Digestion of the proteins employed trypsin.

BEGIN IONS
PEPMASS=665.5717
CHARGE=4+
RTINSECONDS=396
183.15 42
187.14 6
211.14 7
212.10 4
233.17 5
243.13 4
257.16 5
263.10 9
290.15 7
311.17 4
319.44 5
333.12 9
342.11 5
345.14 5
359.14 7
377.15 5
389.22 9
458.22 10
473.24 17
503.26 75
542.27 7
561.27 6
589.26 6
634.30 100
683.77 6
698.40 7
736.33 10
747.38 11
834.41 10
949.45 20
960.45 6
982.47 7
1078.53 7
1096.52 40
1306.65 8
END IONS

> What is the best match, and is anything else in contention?
ITNEMFIQM[Oxidation]TQPIFDSLMNVDR
Posterior probability: 0.90

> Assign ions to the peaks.
internal-PI-CO 183.15 | a(2)+ 187.14 | internal-PI 211.14 | internal-FD 263.10 | y(2)+ 290.15 | b(3)-H2O+ 311.17 | internal-TNE 345.14 | internal-QM[Oxidation]T-H2O 359.14 | internal-QM[Oxidation]T 377.15 | y(3)+ 389.22 | b(4)+ 458.22 | internal-PIFD 473.24 | y(4)+ 503.26 | a(5)+ 561.27 | b(5)+ 589.26 | y(5)+ 634.30 | b(6)+ 736.33 | y(6)+ 747.38 | y(7)+ 834.41 | y(8)+ 949.45 | b(8)-NH3+ 960.45 | y(9)+ 1096.52 | y(11)+ 1306.65

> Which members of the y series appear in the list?
y2, y3, y4, y5, y6, y7, y8, y9 and y11.